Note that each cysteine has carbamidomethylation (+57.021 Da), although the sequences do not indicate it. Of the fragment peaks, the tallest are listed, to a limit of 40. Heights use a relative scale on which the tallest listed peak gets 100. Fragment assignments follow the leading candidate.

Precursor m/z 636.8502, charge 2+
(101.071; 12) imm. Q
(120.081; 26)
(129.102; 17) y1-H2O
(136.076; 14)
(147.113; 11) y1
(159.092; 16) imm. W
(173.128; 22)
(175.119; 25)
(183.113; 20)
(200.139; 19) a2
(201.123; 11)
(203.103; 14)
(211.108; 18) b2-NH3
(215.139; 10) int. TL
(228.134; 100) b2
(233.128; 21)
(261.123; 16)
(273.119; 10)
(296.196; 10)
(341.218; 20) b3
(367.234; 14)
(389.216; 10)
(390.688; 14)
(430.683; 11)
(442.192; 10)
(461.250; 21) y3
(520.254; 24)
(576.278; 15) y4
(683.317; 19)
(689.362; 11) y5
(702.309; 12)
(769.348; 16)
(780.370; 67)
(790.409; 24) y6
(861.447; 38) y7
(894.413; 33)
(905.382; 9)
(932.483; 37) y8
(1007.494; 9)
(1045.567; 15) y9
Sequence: LNLAATLDWQK (confidence 0.99)
Chemical formula: C58H93N15O17 | Precursor error: -1.2 ppm | Protein match: Putative membrane protein (PBR_2390, D8DUB4)
Looks chimeric with: SGQQEGLSIINPYMVDR, charge 3, m/z 636.32; its peaks: y1 175.119, b3 273.119, y3 389.216, y4 520.254, y5 683.317, y6 780.370, y7 894.413, y8 1007.494

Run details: Material from Segatella baroniae B14 was analysed. Sample conditions: strain: B14; material: cells; medium: M2-B. Digestion of the proteins employed trypsin. Instrument: Q Exactive HF (fragmentation by HCD).